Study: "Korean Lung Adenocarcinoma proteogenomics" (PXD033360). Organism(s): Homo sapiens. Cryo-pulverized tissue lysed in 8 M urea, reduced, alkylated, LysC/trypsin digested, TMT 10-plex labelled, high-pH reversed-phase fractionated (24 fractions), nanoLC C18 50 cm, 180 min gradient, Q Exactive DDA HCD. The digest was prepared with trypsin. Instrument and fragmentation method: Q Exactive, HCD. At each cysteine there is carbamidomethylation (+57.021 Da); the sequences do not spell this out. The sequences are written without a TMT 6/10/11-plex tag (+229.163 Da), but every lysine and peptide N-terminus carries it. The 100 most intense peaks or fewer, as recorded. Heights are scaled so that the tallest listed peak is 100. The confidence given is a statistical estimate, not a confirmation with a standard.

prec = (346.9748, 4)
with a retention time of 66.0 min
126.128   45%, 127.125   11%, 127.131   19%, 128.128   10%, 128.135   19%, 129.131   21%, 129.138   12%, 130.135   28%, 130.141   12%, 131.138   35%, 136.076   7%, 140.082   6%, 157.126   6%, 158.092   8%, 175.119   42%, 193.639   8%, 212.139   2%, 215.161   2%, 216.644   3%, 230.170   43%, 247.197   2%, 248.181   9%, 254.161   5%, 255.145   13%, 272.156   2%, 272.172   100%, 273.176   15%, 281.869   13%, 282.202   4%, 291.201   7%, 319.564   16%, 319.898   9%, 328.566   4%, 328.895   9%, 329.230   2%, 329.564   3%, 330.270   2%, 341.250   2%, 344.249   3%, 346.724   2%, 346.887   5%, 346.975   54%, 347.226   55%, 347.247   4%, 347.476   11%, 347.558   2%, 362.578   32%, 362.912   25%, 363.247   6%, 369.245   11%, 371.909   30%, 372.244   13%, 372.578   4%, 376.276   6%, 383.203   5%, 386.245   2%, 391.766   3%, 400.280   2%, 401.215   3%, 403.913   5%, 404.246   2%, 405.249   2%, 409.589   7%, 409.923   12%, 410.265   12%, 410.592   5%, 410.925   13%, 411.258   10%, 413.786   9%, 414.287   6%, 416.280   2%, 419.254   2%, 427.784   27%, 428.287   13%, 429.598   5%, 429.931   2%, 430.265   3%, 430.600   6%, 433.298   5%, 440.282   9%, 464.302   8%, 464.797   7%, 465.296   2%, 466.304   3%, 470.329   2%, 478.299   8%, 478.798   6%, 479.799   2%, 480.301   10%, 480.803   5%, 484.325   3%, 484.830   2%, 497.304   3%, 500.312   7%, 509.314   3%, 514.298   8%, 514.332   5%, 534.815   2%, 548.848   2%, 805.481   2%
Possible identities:
- RAGKLEPR | 99%
Calculated monoisotopic mass: 1383.8716 Da
Precursor mass error: -1.1 ppm
Backbone bonds with an ion: 7 of 7
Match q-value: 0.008
Taxon: Homo sapiens
Measured neutral mass: 1383.870 Da
Residues whose order the peaks leave open: none
Fragment annotation: 272.172 is y2, 347.226 is precursor^4 13C, 346.975 is precursor^4, 126.128 is tag reporter, 230.170 is intact tag, 175.119 is y1, 131.138 is tag reporter, 371.909 is b6^3, 130.135 is tag reporter, 427.784 is b4-17^2, 129.131 is tag reporter, 128.135 is tag reporter, 127.131 is tag reporter, 273.176 is y2 13C, 372.244 is b6^3 13C, 428.287 is b4-17^2 13C, 255.145 is y2-17, 129.138 is tag reporter, 130.141 is tag reporter, 347.476 is precursor^4 13C2, 127.125 is tag reporter, 128.128 is tag reporter, 328.895 is b5^3, 440.282 is b2-17, 158.092 is y1-17, 514.298 is y4, 193.639 is b1^2, 464.797 is y6^2, 291.201 is b4^3, 500.312 is y7^2, 254.161 is y2-18, 514.332 is b3, 383.203 is y3-18, 372.578 is b6^3 13C2, 401.215 is y3, 497.304 is b3-17, 484.325 is b5-17^2, 465.296 is y6^2 13C, 548.848 is b6-17^2, 484.830 is b5-17^2 13C, 329.230 is b5^3 13C